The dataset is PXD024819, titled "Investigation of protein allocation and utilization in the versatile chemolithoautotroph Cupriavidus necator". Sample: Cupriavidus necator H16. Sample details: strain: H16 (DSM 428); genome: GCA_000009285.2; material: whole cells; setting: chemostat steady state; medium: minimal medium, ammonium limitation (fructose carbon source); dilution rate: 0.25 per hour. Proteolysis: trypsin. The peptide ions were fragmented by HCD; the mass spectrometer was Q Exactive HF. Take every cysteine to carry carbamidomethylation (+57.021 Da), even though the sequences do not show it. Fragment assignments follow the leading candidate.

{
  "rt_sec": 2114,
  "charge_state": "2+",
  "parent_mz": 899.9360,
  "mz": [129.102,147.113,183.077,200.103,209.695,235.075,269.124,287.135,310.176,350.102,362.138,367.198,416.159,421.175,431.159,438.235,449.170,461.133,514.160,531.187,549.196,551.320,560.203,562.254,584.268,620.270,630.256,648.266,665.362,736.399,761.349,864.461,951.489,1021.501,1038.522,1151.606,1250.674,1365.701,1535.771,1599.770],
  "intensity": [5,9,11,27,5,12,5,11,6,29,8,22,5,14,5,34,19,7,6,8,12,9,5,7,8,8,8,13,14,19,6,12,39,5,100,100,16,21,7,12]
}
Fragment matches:
147.113: y1 +K
310.176: y2 +Y
367.198: y3 +G
438.235: y4 +A
551.320: y5 +I
665.362: y6 +N
736.399: y7 +A
864.461: y8 +Q
951.489: y9 +S
1038.522: y10 +S
1151.606: y11 +L
1250.674: y12 +V
1365.701: y13 +D
1599.770: y15 +SM[Oxidation]
200.103: b2 +AQ
287.135: b3 +S
549.196: b5 +M[Oxidation]D
648.266: b6 +V
761.349: b7 +L
129.102: y1-H2O
1021.501: y10-NH3
1535.771: y15-CH4SO
183.077: b2-NH3
269.124: b3-H2O
416.159: b4-H2O
531.187: b5-H2O
584.268: b6-CH4SO
630.256: b6-H2O
620.270: a6
235.075: internal-SM[Oxidation]
350.102: internal-SM[Oxidation]D
362.138: internal-M[Oxidation]DV
449.170: internal-SM[Oxidation]DV
Rank 1: AQSM[Oxidation]DVLSSQANIAGYK
Match confidence: high, 99%
Modifications: oxidation on M4; Formula: C75H123N21O28S; Calculated mass: 1797.8567 Da; Error: +0.4 ppm; Backbone bonds with an ion: 15 of 16